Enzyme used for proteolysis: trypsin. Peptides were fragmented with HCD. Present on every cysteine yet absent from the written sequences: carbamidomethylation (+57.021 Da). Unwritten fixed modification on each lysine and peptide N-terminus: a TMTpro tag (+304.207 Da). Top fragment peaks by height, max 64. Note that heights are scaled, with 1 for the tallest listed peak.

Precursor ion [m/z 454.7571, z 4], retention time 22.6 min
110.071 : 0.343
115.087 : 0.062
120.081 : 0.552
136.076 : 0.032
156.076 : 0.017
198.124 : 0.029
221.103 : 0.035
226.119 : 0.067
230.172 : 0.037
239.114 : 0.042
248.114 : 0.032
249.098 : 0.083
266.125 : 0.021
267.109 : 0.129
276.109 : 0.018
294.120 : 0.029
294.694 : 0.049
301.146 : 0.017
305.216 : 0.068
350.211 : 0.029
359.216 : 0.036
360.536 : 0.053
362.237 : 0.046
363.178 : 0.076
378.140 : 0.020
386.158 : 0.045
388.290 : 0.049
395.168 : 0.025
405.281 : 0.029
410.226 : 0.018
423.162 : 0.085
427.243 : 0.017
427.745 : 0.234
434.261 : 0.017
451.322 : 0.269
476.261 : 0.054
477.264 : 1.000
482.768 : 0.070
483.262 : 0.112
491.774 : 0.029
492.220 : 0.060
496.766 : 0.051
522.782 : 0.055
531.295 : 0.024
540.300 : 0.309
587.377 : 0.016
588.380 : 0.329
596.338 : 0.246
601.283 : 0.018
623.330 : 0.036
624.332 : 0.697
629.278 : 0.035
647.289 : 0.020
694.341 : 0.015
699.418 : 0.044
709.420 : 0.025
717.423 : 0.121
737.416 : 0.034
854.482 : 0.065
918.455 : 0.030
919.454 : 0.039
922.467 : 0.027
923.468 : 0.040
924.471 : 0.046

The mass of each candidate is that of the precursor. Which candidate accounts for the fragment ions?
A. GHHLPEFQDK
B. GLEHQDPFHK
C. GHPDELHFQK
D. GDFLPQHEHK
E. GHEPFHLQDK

Option D.

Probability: 0.99
Fragment annotation: immonium H 110.071; immonium F 120.081; internal PQ-CO 198.124; internal PQ 226.119; internal HE-CO 239.114; internal HE-H2O 249.098; internal QH 266.125; internal HE 267.109; y2++ 294.694; cleaved tag 305.216; y3-H2O++ 350.211; y3++ 359.216; y6+++ 360.536; b1 362.237; internal PQH 363.178; internal QHE 395.168; y4++ 427.745; y1 451.322; internal LPQH 476.261; b2 477.264; y5-H2O++ 482.768; y5-NH3++ 483.262; y5++ 491.774; internal PQHE 492.220; y6-H2O++ 531.295; y6++ 540.300; y2 588.380; a3 596.338; b3 624.332; internal PQHEH 629.278; y3-H2O 699.418; a4 709.420; y3 717.423; b4 737.416; y4 854.482